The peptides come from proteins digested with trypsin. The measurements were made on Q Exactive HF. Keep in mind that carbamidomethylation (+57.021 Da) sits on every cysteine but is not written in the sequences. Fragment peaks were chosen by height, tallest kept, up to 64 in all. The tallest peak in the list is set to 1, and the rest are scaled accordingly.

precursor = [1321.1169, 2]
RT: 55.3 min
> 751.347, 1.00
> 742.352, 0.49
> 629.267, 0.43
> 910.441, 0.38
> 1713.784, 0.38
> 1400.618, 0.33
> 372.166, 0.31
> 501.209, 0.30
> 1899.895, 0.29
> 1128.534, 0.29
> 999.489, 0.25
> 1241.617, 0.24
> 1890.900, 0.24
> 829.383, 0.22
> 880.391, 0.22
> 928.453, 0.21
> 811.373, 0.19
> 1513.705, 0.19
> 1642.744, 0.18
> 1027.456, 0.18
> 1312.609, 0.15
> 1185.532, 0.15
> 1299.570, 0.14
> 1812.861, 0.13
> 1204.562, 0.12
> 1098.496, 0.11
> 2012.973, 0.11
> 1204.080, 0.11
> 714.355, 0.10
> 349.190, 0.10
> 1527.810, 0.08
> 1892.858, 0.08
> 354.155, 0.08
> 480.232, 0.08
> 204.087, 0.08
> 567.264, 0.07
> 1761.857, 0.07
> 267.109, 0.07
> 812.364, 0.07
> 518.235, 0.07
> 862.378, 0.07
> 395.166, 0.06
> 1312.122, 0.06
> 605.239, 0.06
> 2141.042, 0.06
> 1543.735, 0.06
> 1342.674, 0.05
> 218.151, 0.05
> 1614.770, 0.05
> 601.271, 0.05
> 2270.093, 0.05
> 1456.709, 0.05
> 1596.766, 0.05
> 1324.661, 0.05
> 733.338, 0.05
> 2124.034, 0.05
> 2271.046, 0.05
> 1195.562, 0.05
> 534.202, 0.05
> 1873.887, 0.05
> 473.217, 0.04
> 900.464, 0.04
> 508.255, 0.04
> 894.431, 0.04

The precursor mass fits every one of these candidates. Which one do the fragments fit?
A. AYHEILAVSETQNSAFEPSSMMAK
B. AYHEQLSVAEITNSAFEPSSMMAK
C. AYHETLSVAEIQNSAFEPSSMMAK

The answer is B, AYHEQLSVAEITNSAFEPSSMMAK. b and y ions matched: 21 for A, 33 for B and 21 for C.

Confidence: 99%
Fragment assignments: y2 = 218.151; HE internal = 267.109; y3 = 349.190; b3-H2O = 354.155; b3 = 372.166; HEQ internal = 395.166; a4 = 473.217; y4 = 480.232; b4 = 501.209; HEQL internal = 508.255; PSSMM internal = 534.202; y5 = 567.264; a5 = 601.271; PSSMMA internal = 605.239; b5 = 629.267; a6 = 714.355; y7-H2O = 733.338; b6 = 742.352; y7 = 751.347; b7-H2O = 811.373; b7-NH3 = 812.364; b7 = 829.383; y8-H2O = 862.378; y8 = 880.391; a8 = 900.464; b8-H2O = 910.441; b8 = 928.453; b9 = 999.489; y9 = 1027.456; y10 = 1098.496; b10 = 1128.534; y11 = 1185.532; y22-NH3++ = 1195.562; b11 = 1241.617; y12 = 1299.570; precursor-H2O++ = 1312.122; precursor-NH3++ = 1312.609; b12-H2O = 1324.661; b12 = 1342.674; y13 = 1400.618; b13 = 1456.709; y14 = 1513.705; b14 = 1543.735; b15-H2O = 1596.766; b15 = 1614.770; y15 = 1642.744; y16 = 1713.784; b16 = 1761.857; y17 = 1812.861; b17 = 1890.900; y18 = 1899.895; y19 = 2012.973; y20 = 2141.042